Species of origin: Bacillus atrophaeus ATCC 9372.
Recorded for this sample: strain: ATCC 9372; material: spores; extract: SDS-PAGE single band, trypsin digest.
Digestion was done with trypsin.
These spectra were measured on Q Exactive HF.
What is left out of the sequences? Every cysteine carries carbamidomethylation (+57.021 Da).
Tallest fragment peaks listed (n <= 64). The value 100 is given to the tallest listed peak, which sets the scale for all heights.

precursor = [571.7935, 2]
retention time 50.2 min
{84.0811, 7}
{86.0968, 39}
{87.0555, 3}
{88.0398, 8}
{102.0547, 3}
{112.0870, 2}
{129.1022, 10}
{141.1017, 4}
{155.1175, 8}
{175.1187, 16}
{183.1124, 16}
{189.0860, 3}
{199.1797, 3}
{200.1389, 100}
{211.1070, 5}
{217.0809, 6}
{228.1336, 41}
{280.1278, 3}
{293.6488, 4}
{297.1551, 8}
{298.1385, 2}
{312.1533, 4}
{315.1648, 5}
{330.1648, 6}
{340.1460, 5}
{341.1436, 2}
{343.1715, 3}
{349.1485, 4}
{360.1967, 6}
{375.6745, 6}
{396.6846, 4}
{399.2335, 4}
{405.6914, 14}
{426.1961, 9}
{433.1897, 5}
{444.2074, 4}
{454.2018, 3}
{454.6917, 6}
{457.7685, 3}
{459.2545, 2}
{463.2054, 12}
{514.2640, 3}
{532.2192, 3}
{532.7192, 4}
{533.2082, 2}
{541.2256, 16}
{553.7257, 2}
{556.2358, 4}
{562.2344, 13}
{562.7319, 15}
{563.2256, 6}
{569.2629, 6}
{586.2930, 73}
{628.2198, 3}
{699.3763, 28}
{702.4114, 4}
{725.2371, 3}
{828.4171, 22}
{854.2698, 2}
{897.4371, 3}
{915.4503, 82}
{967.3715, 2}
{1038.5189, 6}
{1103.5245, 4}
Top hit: NLSELPENAR
Estimated confidence: 99%
Modified residues: none; Calculated mass: 1141.5728 Da; Error: -0.3 ppm; Explained intensity: 69%; Backbone bonds with an ion: 7 of 9; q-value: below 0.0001; Protein match: Adenylosuccinate synthetase (purA, A0ABM5M3I2); Species: Bacillus atrophaeus
Peaks accounted for: [(175.1187, "y1+"), (360.1967, "y3+"), (586.2930, "y5+"), (293.6488, "y5++"), (699.3763, "y6+"), (828.4171, "y7+"), (915.4503, "y8+"), (228.1336, "b2+"), (315.1648, "b3+"), (444.2074, "b4+"), (897.4371, "b8+"), (343.1715, "y3-NH3+"), (569.2629, "y5-NH3+"), (211.1070, "b2-NH3+"), (297.1551, "b3-H2O+"), (298.1385, "b3-NH3+"), (426.1961, "b4-H2O+"), (87.0555, "a1+"), (200.1389, "a2+"), (189.0860, "internal SE-CO"), (217.0809, "internal SE"), (312.1533, "internal LSE-H2O"), (330.1648, "internal LSE"), (341.1436, "internal PEN"), (86.0968, "imm(L/I)"), (102.0547, "imm(E)"), (112.0870, "imm(R-NH3)")]